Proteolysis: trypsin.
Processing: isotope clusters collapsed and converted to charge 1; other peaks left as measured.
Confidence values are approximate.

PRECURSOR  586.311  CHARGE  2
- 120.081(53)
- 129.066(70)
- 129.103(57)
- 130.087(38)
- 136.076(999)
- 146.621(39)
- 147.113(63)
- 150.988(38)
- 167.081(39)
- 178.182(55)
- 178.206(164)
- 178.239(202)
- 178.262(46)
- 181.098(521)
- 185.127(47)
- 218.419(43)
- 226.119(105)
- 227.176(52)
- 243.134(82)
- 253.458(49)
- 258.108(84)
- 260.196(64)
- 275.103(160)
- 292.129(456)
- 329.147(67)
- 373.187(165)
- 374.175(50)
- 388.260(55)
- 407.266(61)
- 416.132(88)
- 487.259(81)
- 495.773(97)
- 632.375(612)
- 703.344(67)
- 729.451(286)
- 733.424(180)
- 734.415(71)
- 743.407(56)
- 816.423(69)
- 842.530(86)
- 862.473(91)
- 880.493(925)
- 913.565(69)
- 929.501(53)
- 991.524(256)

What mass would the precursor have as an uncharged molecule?
(m/z − 1.00728) × 2 = 1170.607 Da.

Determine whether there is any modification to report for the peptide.
No, none.

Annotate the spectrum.
imm(F) (120.081) | y1-H2O (129.103) | y1-NH3 (130.087) | imm(Y) (136.076) | y1 (147.113) | PQ internal (226.119) | y2 (260.196) | b2-NH3 (275.103) | b2 (292.129) | PQF internal (373.187) | y3 (407.266) | y8-H2O++ (495.773) | y5 (632.375) | y6 (733.424) | y7 (880.493) | y8-NH3 (991.524)

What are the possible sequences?
- YQFTPQFLK	firm

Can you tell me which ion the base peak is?
Assignment for m/z 136.076: imm(Y), i.e. the immonium ion of tyrosine.